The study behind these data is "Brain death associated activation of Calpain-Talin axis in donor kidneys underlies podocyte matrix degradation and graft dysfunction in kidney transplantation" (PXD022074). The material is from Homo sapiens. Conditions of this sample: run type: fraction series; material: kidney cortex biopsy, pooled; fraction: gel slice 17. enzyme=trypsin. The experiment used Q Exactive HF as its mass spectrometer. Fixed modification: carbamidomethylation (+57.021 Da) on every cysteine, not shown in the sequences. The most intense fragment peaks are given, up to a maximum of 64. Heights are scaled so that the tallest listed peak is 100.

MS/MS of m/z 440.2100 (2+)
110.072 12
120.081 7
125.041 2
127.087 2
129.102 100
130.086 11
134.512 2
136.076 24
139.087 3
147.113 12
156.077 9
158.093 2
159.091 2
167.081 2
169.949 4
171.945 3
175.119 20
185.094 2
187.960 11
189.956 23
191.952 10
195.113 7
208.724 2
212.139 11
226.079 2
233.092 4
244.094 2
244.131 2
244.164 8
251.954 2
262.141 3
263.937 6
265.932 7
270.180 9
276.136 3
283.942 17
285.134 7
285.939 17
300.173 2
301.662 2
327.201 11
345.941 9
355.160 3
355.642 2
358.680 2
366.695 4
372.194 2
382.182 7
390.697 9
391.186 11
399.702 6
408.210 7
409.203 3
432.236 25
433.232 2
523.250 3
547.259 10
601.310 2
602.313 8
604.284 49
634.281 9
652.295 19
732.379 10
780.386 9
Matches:
1) M[Oxidation]KGDWAR, probability 0.98
Mods: oxidation on M1 | Chemical formula: C37H58N12O11S | Monoisotopic mass: 878.4069 Da | Mass error: -1.6 ppm | Backbone bonds with an ion: 5 of 6 | Protein match: Phospholipid phosphatase 1 (PLPP1, O14494) | Protein positions: 190-196 | Measured neutral mass: 878.405 Da | Stretches of unproven order: W5-A6
Peaks accounted for:
* 158.093 = y1-NH3+
* 159.091 = W immonium
* 175.119 = y1+
* 212.139 = b2-CH4SO+
* 276.136 = b2+
* 366.695 = y6++
* 408.210 = parent-CH4SO++
* 432.236 = y3+
* 547.259 = y4+
* 604.284 = y5+
* 732.379 = y6+